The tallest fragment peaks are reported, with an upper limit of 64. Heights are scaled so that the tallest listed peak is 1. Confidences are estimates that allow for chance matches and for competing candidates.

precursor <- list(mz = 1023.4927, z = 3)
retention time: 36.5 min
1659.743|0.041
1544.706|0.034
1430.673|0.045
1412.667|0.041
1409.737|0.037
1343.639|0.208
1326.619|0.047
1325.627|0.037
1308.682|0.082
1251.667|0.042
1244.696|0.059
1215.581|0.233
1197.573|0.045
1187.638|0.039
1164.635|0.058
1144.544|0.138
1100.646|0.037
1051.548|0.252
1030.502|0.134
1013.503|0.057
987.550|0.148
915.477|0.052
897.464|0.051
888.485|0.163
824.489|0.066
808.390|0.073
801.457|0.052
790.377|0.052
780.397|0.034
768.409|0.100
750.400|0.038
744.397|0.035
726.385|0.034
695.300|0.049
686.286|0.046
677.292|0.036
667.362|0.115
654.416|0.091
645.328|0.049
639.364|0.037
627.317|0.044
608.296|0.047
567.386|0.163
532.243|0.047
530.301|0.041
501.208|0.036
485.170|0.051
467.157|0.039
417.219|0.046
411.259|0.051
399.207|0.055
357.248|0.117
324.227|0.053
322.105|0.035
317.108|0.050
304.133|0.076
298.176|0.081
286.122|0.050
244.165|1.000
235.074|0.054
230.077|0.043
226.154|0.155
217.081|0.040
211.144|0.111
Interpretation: MATLLHTFDNAQSNDTGSIYSM[Oxidation]SPIIPK
Estimated probability: 99%
Lower-ranked matches: none found
Formula: C133H210N34O45S2
Precursor mass error: -2.2 ppm
Backbone bonds with an ion: 23 of 27
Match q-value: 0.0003
Measured neutral mass: 3067.456 Da
Assigned peaks: {"211.144": "internal PI", "217.081": "internal DT", "226.154": "y2-H2O", "230.077": "internal DN", "235.074": "internal SM[Oxidation]", "244.165": "y2", "286.122": "b3-H2O", "298.176": "internal SPI", "304.133": "b3", "317.108": "internal SND", "322.105": "internal SM[Oxidation]S", "324.227": "internal PII", "357.248": "y3", "399.207": "b4-H2O", "411.259": "internal SPII", "417.219": "b4", "485.170": "internal YSM[Oxidation]S", "501.208": "internal HTFD", "530.301": "b5", "567.386": "y5", "608.296": "b11++", "639.364": "a6", "654.416": "y6", "667.362": "b6", "750.400": "b7-H2O", "768.409": "b7", "801.457": "y7", "824.489": "y8-CH4SO", "888.485": "y8", "897.464": "b8-H2O", "915.477": "b8", "987.550": "y9-CH4SO", "1030.502": "b9", "1051.548": "y9", "1144.544": "b10", "1164.635": "y10", "1197.573": "b11-H2O", "1215.581": "b11", "1251.667": "y11", "1308.682": "y12", "1325.627": "b12-H2O", "1326.619": "y24++", "1343.639": "b12", "1409.737": "y13", "1412.667": "b13-H2O", "1430.673": "b13", "1544.706": "b14", "1659.743": "b15"}

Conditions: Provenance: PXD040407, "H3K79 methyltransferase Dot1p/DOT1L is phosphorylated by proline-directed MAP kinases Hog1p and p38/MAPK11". The origin of the sample is Saccharomyces cerevisiae. Peptides analysed by nano-LC-MS/MS with HCD on an Orbitrap (Q Exactive). Digestion: trypsin. Spectra from Q Exactive HF.